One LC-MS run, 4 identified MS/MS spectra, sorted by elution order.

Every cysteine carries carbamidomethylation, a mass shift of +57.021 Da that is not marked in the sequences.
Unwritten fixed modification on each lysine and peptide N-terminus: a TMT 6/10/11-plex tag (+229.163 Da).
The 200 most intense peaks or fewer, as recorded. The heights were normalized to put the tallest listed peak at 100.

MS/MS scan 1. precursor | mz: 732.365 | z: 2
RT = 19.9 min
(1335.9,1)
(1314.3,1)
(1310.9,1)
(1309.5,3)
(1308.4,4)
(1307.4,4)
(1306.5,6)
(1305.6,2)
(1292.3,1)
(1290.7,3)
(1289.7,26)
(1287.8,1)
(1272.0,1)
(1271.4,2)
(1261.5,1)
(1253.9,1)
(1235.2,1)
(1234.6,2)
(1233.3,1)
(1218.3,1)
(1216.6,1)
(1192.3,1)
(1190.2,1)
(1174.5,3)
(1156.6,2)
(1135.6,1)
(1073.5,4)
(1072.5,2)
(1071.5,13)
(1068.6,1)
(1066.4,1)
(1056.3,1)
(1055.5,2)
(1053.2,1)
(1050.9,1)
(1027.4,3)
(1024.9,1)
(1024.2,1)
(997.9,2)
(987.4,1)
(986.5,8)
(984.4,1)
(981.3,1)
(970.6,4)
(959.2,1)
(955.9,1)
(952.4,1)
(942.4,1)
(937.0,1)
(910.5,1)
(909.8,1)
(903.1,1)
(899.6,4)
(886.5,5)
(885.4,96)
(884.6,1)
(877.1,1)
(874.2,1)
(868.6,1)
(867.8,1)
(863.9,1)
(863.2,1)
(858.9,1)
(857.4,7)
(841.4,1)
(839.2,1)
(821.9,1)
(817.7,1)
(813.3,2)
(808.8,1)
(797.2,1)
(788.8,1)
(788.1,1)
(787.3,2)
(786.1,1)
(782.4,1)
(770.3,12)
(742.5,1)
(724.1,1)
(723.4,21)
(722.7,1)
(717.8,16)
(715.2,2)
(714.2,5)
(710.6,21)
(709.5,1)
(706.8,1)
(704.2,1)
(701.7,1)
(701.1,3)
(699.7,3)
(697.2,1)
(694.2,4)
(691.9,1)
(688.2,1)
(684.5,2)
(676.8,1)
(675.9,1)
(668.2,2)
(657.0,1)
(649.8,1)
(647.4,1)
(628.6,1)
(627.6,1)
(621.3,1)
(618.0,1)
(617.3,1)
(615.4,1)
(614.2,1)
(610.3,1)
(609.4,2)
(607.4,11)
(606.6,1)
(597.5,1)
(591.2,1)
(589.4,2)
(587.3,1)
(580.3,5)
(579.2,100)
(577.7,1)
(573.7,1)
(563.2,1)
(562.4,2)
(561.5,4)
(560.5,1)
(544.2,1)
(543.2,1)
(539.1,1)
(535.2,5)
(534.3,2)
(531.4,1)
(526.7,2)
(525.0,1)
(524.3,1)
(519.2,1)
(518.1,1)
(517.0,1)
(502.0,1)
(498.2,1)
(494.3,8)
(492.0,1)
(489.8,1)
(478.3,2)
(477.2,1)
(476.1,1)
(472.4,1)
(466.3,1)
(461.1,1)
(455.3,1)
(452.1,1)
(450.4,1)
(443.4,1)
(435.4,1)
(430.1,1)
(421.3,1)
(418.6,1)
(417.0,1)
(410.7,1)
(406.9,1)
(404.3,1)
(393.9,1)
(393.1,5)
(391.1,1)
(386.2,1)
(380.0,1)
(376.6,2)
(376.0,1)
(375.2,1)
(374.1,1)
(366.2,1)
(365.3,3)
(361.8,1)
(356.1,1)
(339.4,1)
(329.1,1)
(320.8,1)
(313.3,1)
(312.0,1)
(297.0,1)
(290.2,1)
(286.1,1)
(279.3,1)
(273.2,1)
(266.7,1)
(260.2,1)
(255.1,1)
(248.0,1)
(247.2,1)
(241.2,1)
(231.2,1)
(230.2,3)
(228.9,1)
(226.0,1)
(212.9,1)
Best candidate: YTIYDTSTDR - 99%
Bond coverage: 9 of 9
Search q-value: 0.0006
Order not fixed by the main ion series: none
Annotation: 365.3 (a1); 393.1 (b1); 478.3 (y4); 494.3 (b2); 579.2 (y5); 580.3 (y5 13C); 607.4 (b3); 694.2 (y6); 723.4 (prec-H2O++); 770.3 (b4); 857.4 (y7); 885.4 (b5); 886.5 (b5 13C); 986.5 (b6); 987.4 (b6 13C); 1071.5 (y9); 1072.5 (y9 13C); 1073.5 (b7); 1174.5 (b8); 1289.7 (b9); 1290.7 (b9 13C)

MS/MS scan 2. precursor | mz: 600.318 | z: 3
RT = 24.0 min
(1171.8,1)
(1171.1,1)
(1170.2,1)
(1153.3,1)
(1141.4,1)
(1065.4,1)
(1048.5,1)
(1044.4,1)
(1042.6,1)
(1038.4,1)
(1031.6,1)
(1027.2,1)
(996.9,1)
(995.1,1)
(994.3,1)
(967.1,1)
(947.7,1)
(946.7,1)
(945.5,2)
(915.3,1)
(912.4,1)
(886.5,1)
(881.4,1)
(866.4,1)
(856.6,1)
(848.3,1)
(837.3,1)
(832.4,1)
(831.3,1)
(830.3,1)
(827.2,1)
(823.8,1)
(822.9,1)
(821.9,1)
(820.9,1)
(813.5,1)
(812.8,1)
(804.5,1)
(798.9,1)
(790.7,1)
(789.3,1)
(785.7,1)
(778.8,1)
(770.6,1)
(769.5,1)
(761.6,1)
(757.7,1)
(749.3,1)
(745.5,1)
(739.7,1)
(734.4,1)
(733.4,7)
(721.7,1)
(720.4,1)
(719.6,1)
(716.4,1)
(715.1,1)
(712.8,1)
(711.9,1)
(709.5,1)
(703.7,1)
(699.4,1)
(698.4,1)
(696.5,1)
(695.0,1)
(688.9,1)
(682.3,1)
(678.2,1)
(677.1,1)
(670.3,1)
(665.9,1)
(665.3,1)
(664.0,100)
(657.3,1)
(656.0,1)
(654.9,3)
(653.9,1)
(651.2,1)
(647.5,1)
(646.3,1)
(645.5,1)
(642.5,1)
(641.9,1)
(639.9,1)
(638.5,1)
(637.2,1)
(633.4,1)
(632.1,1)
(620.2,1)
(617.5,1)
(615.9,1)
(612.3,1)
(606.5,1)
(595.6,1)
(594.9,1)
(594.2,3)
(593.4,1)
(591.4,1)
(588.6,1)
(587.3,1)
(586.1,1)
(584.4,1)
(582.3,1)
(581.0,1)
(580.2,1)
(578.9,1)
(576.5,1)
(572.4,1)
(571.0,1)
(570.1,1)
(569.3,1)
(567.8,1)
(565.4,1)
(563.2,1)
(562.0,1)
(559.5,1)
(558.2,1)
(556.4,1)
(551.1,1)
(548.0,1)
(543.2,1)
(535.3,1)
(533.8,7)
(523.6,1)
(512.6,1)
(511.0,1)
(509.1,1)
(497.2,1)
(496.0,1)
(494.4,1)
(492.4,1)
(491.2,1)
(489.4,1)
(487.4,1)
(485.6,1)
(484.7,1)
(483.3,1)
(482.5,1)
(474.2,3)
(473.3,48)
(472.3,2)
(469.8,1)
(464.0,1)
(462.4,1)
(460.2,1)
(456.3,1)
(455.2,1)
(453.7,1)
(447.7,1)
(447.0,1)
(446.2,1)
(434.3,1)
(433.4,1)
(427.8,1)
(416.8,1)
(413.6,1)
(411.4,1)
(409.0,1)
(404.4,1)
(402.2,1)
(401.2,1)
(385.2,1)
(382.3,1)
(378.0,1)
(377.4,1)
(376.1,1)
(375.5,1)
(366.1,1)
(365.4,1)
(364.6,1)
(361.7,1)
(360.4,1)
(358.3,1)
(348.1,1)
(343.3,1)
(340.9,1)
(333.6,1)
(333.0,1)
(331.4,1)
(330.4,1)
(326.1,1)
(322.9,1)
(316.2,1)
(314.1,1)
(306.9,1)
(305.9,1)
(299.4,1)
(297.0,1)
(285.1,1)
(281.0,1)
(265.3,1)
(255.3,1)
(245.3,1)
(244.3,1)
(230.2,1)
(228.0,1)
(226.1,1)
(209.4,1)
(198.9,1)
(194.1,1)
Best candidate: QDPQRPDTWLASR - 90%
Bond coverage: 2 of 12
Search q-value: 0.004
Order not fixed by the main ion series: Q1-D2, P3-D7, T8-R13
Annotation: 473.3 (b2 or y8++); 533.8 (b7++); 654.9 (y11-H2O++); 664.0 (y11++); 733.4 (y6); 734.4 (y6 13C)

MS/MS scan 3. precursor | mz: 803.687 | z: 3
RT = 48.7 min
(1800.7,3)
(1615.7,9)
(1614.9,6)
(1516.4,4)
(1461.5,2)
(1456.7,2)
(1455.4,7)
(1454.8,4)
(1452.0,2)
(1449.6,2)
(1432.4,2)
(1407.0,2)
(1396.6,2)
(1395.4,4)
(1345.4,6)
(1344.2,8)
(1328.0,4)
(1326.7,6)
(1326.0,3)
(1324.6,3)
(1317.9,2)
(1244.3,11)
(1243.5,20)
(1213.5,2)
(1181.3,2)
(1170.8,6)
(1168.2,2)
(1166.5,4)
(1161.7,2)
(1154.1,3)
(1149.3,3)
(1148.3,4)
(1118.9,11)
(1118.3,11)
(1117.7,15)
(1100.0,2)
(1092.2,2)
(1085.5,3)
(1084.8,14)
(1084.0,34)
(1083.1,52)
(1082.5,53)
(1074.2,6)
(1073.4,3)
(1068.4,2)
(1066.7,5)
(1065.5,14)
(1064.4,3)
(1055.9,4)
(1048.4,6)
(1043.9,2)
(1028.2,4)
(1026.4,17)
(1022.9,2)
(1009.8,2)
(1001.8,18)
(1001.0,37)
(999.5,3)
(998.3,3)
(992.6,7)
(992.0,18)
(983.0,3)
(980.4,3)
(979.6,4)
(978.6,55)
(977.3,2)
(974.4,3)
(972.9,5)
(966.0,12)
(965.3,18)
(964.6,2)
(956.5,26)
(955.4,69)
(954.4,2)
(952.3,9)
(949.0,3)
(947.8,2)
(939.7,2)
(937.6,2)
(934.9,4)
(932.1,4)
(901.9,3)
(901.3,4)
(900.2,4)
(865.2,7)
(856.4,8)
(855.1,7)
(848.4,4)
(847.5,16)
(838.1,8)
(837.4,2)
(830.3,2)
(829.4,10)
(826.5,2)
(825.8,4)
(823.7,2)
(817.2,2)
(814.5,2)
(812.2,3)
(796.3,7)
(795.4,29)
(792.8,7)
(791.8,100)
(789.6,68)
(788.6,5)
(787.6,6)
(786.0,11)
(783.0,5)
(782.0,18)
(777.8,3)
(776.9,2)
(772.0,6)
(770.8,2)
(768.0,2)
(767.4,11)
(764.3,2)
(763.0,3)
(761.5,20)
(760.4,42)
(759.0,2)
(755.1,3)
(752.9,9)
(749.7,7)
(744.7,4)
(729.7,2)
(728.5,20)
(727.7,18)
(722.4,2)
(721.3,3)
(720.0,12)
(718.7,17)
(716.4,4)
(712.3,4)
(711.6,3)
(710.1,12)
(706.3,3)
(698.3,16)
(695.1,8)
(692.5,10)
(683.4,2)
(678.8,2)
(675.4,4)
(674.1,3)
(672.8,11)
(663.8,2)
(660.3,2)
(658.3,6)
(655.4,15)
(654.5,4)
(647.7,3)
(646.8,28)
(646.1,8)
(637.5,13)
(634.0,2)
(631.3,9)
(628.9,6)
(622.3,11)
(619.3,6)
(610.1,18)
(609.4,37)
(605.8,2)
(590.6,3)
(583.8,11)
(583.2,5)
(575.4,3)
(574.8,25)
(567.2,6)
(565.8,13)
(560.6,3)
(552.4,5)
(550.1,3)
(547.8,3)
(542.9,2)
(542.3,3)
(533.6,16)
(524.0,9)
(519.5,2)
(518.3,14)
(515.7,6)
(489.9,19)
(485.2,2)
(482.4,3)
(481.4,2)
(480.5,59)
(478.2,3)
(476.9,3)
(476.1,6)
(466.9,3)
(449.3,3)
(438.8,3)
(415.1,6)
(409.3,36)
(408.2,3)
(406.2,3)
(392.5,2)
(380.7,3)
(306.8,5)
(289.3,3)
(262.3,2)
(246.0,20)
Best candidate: SSNLESMSTCGACWEAYAR - 99%
Bond coverage: 15 of 18
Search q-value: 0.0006
Order not fixed by the main ion series: S1-N3, C10-G11
Annotation: 246.0 (y2); 409.3 (y3); 480.5 (y4); 481.4 (y4 13C); 489.9 (b7++); 518.3 (b3); 519.5 (b3 13C); 574.8 (b9-H2O++); 583.8 (b9++); 609.4 (y5); 622.3 (y10++); 631.3 (b4); 672.8 (y11++); 692.5 (b11++); 727.7 (b12++); 760.4 (b5); 761.5 (b5 13C); 782.0 (y13++); 795.4 (y6); 796.3 (y6 13C); 829.4 (b6-H2O); 830.3 (b6-H2O 13C); 847.5 (b6); 848.4 (b6 13C); 955.4 (y7); 956.5 (y7 13C); 965.3 (b15++); 978.6 (b7); 979.6 (b7 13C); 992.0 (b16-H2O++); 1001.0 (b16++); 1026.4 (y8); 1065.5 (b8); 1066.7 (b8 13C); 1082.5 (b17++); 1118.3 (b18++); 1166.5 (b9); 1243.5 (y10); 1244.3 (y10 13C); 1454.8 (b12); 1800.7 (b14)

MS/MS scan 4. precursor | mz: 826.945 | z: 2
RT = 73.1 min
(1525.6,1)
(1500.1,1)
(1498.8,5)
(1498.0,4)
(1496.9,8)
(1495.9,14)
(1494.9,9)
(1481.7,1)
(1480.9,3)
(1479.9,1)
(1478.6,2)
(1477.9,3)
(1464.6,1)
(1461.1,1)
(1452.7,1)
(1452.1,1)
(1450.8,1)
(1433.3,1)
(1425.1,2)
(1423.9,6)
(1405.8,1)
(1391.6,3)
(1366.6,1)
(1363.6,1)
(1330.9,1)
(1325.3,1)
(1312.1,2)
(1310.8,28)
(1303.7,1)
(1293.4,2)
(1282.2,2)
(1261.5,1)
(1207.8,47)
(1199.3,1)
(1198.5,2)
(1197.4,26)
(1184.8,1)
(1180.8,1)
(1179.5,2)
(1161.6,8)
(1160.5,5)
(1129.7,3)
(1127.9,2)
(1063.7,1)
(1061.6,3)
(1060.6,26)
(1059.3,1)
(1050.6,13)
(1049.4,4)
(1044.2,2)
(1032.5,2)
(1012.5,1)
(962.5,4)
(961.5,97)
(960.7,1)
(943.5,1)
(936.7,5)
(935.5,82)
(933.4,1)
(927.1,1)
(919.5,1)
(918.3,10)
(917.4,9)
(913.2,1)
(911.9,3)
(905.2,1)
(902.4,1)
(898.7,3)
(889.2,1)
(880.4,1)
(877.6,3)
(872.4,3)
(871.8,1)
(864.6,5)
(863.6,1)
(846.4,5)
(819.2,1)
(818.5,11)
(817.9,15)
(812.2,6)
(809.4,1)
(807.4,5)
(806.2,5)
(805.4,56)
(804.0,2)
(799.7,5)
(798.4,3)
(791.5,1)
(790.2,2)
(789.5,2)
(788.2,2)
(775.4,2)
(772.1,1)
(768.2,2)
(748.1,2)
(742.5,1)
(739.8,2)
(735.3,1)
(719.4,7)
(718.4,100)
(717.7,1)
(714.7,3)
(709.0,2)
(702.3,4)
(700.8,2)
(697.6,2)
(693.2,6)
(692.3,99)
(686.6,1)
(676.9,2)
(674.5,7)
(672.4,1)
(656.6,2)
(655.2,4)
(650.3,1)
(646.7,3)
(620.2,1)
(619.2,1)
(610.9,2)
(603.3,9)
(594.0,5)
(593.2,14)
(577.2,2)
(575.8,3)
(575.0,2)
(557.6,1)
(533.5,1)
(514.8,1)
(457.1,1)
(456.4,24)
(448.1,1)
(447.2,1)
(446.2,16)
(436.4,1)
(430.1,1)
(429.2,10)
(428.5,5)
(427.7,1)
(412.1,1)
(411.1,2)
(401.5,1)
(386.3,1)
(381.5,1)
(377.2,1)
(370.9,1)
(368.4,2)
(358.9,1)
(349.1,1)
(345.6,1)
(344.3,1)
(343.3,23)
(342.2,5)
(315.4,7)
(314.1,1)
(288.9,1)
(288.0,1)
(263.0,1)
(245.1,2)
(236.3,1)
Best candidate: LLFDQDVFPSSR - 99%
Bond coverage: 9 of 11
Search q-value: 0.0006
Order not fixed by the main ion series: P9-S10, S11-R12
Annotation: 315.4 (a1); 343.3 (b1); 429.2 (y4-NH3); 430.1 (y4-NH3 13C); 446.2 (y4); 447.2 (y4 13C); 456.4 (b2); 593.2 (y5); 594.0 (y5 13C); 603.3 (b3); 674.5 (y6-H2O); 692.3 (y6); 693.2 (y6 13C); 718.4 (b4); 719.4 (b4 13C); 807.4 (y7); 817.9 (prec-H2O++); 846.4 (b5); 917.4 (y8-H2O); 918.3 (y8-NH3); 919.5 (y8-NH3 13C); 935.5 (y8); 961.5 (b6); 962.5 (b6 13C); 1050.6 (y9); 1060.6 (b7); 1061.6 (b7 13C); 1197.4 (y10); 1198.5 (y10 13C); 1207.8 (b8); 1310.8 (y11); 1391.6 (b10)

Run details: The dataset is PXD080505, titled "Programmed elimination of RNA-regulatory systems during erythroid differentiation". The study covers Homo sapiens and Mus musculus. Experimental condition: material: sorted blood reticulocytes; method: TMT multiplexed, SPS-MS3 with FAIMS; fraction: BPRP fraction 01. The proteins underwent trypsin digestion. Spectra were acquired by CID fragmentation. MS2 resolution: low (0.5 m/z tolerance).